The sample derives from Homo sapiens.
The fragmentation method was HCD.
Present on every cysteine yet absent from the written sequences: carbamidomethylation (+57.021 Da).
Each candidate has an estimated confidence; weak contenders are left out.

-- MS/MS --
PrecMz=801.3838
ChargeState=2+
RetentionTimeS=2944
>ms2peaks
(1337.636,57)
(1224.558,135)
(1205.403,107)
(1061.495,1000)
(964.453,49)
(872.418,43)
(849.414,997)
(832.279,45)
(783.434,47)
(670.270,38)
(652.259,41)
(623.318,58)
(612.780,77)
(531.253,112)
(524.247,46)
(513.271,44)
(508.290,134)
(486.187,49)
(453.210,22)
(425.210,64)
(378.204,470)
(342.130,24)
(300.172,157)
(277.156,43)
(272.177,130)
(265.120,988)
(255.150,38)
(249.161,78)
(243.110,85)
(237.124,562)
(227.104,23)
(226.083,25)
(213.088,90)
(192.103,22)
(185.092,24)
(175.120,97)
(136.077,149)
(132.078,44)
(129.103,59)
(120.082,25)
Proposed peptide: TYLYPDPEDVFSR (very high, 99%)
Modifications: none | Formula: C74H104N16O24 | Calculated mass: 1600.7409 Da | Mass error: +7.6 ppm | Matched intensity: 83% | Bonds covered: 7 of 12 | From protein: Deoxyribonuclease-1-like 2 (DNASE1L2, Q92874) | Organism: Homo sapiens
Peak assignments: [(120.08, "imm F"), (136.08, "imm Y"), (175.12, "y1+"), (185.09, "int. PD-CO"), (213.09, "int. PD"), (227.10, "int. PE"), (237.12, "a2+"), (249.16, "int. YL-CO"), (265.12, "b2+"), (277.16, "int. YL"), (342.13, "int. DPE"), (378.20, "b3+"), (425.21, "y7++"), (508.29, "y4+"), (531.25, "y9++"), (612.78, "y10++"), (623.32, "y5+"), (849.41, "y7+"), (1061.50, "y9+"), (1224.56, "y10+"), (1337.64, "y11+")]